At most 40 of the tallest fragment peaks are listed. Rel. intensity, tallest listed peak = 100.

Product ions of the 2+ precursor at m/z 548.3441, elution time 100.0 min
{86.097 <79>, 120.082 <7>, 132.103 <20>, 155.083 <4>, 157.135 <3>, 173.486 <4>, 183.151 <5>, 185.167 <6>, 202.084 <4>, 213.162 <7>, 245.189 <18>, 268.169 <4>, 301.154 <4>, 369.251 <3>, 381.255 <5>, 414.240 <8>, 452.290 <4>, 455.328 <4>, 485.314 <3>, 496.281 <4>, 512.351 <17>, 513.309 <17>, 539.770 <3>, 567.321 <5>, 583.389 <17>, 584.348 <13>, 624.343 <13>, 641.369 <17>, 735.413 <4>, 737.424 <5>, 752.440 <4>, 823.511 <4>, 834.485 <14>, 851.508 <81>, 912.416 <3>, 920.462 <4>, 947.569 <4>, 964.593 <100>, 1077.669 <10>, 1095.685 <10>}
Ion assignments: 86.097 Imm-L/I, 132.103 y1+, 155.083 internal GP, 185.167 a2+, 202.084 internal SN, 213.162 b2+, 245.189 y2+, 268.169 internal GPL, 301.154 internal SNV, 381.255 internal GPLL, 414.240 b4+, 455.328 y4+, 485.314 a5+, 496.281 b5-NH3+, 512.351 y5+, 513.309 b5+, 567.321 b6-NH3+, 583.389 y6+, 584.348 b6+, 624.343 b7-NH3+, 641.369 b7+, 823.511 a9+, 834.485 b9-NH3+, 851.508 b9+, 947.569 b10-NH3+, 964.593 b10+, 1095.685 precursor+
Peptide call: VLSNVAGPLLL (99%)
Molecular formula: C51H90N12O14; Theoretical neutral mass: 1094.6699 Da; Matched intensity: 89%; Bond coverage: 7 of 10; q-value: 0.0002; Protein match: Peroxisomal leader peptide-processing protease (TYSND1, Q2T9J0); Location: 242-252; Taxon: Homo sapiens; Observed mass: 1094.674 Da; Order taken from the database: V1-L2, S3-N4, P8-L9

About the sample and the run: Organism of origin: Homo sapiens. Recorded for this sample: run type: fraction series; strain: SK-N-MC expressing HLA-A*02:01; material: cells; health: Ewing sarcoma; treatment: untreated; extract: HLA class I peptides (bb7.2 immunoprecipitation); fraction: 4. Which protease was used? None; the peptides were measured undigested. The mass spectrometer was Orbitrap Fusion.